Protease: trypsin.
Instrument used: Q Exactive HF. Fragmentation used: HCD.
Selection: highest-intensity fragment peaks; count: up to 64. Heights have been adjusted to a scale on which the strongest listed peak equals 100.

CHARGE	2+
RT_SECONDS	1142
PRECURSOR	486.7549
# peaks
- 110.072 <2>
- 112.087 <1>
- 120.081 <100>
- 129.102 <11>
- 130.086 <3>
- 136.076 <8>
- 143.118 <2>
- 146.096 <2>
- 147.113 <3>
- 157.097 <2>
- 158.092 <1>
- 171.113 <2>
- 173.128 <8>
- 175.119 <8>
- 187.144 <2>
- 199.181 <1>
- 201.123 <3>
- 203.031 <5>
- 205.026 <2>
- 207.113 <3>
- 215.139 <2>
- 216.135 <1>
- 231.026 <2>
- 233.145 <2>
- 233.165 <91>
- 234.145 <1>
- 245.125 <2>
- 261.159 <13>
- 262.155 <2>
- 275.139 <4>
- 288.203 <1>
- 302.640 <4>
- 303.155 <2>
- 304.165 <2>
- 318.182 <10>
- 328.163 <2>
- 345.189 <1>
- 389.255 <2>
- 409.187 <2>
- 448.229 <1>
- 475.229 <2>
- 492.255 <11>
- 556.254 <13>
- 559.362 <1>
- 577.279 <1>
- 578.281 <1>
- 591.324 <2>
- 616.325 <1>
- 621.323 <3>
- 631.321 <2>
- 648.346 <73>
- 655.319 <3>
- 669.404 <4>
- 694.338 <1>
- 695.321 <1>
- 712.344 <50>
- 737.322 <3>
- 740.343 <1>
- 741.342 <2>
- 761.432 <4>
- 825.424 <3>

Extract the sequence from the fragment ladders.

The uncharged mass of the precursor at m/z 486.7549 (2+) is 971.495 Da.

y series read C-terminus first; origin at water plus a proton (19.018):
y1 175.119: +156.101 = R
y2 262.155: +87.036 = S
y3 409.187: +147.032 = M(+15.99)
y4 556.254: +147.067 = F
y5 655.319: +99.065 = V
y6 712.344: +57.025 = G
y7 825.424: +113.080 = L/I
Step from the last y ion to MH+: 147.08 = F

b series read N-terminus first; origin at a proton (1.007):
b2 261.159: +260.152 = a gap that fits F + L/I (order open)
b3 318.182: +57.023 = G

Peptide matched to the spectrum: FIGVFM(ox)SR, computed mass 971.490 Da. The steps do not tell L from I, so the letters chosen there are not shown by the ladders.

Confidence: high
Assignments:
imm. R-NH3 112.087
imm. F 120.081
int GV-CO 129.102
int IG-CO 143.118
int GV 157.097
y1-NH3 158.092
int IG 171.113
y1 175.119
a2 233.165
y2-NH3 245.125
b2 261.159
y2 262.155
int GVF 304.165
b3 318.182
y5^2 328.163
y3-CH4SO 345.189
y3 409.187
y4-CH4SO 492.255
y4 556.254
y5-CH4SO 591.324
y6-CH4SO 648.346
y5 655.319
y6-H2O 694.338
y6-NH3 695.321
y6 712.344
y7-CH4SO 761.432
y7 825.424